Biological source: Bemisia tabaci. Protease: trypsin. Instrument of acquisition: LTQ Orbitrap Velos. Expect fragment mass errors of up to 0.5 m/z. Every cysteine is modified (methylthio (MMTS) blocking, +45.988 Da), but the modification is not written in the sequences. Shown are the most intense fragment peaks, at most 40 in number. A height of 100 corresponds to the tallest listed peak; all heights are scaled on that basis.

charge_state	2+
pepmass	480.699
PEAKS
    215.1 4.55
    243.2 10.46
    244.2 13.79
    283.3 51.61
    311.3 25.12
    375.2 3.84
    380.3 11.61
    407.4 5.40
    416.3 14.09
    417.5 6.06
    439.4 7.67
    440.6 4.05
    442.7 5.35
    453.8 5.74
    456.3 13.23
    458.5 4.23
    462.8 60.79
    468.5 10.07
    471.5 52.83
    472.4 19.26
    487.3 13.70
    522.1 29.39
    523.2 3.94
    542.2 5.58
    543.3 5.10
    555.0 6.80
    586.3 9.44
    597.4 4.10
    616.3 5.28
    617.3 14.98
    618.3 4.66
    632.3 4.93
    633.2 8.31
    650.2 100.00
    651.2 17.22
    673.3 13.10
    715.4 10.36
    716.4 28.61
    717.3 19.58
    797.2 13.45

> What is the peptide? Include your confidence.
#1 YFQCEPK (high, 98%)

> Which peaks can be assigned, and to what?
  244.2 y2+
  283.3 a2+
  311.3 b2+
  439.4 b3+
  471.5 prec-H2O++
  522.1 y4+
  523.2 y4+ M+1
  632.3 y5-H2O+
  633.2 y5-NH3+
  650.2 y5+
  651.2 y5+ M+1
  797.2 y6+ or b6-NH3+

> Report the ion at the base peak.
The peak at m/z 650.2 comes from y5+, that is, the last 5 residues (QCEPK), charge 1+.

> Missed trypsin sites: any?
No.

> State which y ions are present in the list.
y2, y4 and y5.

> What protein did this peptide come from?
CAP-Gly domain-containing protein (BEMITA_LOCUS9598, A0A9P0F5U1), residues 175 to 181.